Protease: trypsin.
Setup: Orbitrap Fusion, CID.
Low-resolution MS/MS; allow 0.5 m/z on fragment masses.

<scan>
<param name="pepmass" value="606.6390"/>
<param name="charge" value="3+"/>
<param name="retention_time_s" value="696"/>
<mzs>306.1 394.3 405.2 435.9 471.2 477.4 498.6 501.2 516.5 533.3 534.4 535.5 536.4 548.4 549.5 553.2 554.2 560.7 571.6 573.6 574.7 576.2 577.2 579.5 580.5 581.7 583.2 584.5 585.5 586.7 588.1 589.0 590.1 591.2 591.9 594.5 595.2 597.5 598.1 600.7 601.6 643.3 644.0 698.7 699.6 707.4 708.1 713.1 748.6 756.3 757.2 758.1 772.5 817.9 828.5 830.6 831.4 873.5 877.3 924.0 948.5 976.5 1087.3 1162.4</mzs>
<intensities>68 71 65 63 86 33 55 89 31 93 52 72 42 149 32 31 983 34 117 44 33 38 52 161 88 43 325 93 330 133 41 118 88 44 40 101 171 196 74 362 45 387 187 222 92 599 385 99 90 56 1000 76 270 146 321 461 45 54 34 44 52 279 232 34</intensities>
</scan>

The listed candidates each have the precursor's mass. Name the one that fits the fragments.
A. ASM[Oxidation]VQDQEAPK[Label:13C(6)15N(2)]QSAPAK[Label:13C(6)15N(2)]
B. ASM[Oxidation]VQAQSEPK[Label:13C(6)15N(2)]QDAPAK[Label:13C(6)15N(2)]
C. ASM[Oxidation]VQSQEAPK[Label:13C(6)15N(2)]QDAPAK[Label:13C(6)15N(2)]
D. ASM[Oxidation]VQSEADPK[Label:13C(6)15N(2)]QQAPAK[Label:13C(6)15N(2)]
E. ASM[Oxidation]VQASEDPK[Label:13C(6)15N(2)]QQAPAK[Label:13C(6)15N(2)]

ASM[Oxidation]VQSQEAPK[Label:13C(6)15N(2)]QDAPAK[Label:13C(6)15N(2)], option C.

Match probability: 99%
Fragment annotation: 394.3 y(4); 435.9 y(8)(2+); 471.2 y(9)(2+); 643.3 y(12)(2+); 707.4 y(13)(2+); 757.2 y(14)(2+); 830.6 y(15)(2+); 554.2 y(15)(3+); 583.2 y(16)(3+); 306.1 b(3); 405.2 b(4); 533.3 b(5); 877.3 b(8); 948.5 b(9); 713.1 b(13)(2+); 600.7 precursor-18(3+)